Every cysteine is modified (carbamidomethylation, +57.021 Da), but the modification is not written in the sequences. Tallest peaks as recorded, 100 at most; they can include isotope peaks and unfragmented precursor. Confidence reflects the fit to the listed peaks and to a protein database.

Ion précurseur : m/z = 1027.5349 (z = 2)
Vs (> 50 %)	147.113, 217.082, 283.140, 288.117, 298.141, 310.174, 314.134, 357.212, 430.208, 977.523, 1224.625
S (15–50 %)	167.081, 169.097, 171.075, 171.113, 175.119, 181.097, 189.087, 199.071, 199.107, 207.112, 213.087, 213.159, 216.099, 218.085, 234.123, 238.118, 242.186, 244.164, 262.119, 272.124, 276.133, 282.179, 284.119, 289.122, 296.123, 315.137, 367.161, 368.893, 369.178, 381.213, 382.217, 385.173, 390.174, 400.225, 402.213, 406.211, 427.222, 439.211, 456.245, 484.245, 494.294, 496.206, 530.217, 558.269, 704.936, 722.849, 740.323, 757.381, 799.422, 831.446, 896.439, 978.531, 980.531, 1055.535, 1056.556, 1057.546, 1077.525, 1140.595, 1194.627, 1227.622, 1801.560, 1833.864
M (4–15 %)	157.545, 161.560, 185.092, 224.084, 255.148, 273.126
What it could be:
1. LKDPANFQYPAESVLAYK	90%
Error: +1.6 ppm
Cleavages seen: 8 of 17
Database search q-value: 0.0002
Species: Homo sapiens
Order not shown by the fragments: L1-K2, P4-Q8, P10-V14
Interpreted peaks: 147.113 y1, 242.186 b2, 283.140 int(PAN), 288.117 int(AES), 289.122 int(AES) isotope, 298.141 int(PAE), 310.174 y2, 357.212 b3, 381.213 y3, 382.217 y3 isotope, 385.173 int(PAES), 390.174 int(NFQ), 430.208 int(PANF), 494.294 y4, 558.269 int(PANFQ), 722.849 b13-NH3^2, 977.523 y9, 978.531 y9 isotope, 1077.525 b9, 1140.595 y10, 1227.622 b11-H2O

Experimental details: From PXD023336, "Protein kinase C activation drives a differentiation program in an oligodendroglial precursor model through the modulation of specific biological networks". Material from Homo sapiens was analysed. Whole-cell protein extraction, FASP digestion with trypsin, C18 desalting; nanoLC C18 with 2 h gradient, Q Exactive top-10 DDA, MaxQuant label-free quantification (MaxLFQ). The sample: strain: MO3.13 oligodendroglial cell line; material: cells; treatment: untreated control; medium: DMEM high glucose with 10% FBS. The peptides come from proteins digested with trypsin. Peptides were fragmented with HCD and the spectra were recorded on Q Exactive.